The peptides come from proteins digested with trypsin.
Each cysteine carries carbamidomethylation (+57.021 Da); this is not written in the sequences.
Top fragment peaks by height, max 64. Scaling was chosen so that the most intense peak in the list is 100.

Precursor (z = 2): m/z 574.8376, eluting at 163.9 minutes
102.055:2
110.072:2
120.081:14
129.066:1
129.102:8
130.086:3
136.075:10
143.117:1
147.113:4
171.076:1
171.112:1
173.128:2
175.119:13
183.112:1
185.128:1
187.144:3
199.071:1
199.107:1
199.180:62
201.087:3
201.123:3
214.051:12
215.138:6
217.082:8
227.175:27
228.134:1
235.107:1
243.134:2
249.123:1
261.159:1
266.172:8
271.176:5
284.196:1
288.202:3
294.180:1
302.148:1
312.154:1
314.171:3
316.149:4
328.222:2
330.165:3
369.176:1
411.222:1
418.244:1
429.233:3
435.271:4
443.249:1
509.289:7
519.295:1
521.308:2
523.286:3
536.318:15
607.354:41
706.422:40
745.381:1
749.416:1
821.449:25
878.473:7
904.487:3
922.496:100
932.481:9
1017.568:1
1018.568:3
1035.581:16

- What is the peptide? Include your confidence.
  ILTDVATFLR (confident)

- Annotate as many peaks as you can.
  imm F at 120.081 | int VA-CO at 143.117 | int VA at 171.112 | y1 at 175.119 | int LT-CO at 187.144 | int TD-H2O at 199.071 | a2 at 199.180 | int LT at 215.138 | int TD at 217.082 | b2 at 227.175 | int TF at 249.123 | int FL at 261.159 | y2-NH3 at 271.176 | y2 at 288.202 | int LTD-H2O at 312.154 | int TDV at 316.149 | b3 at 328.222 | int LTD at 330.165 | y3-NH3 at 418.244 | int LTDV at 429.233 | y3 at 435.271 | b4 at 443.249 | y9-H2O^2 at 509.289 | y4-NH3 at 519.295 | y4 at 536.318 | y5 at 607.354 | y6 at 706.422 | y7 at 821.449 | y8-H2O at 904.487 | y8 at 922.496 | y9-H2O at 1017.568 | y9 at 1035.581

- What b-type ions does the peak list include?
  b2, b3 and b4.

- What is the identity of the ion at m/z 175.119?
  m/z 175.119 is due to y1, that is, the last residue (R), charge 1+.

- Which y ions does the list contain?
  y1, y2, y3, y4, y5, y6, y7, y8 and y9.

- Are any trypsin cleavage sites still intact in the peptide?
  Missed cleavages: none.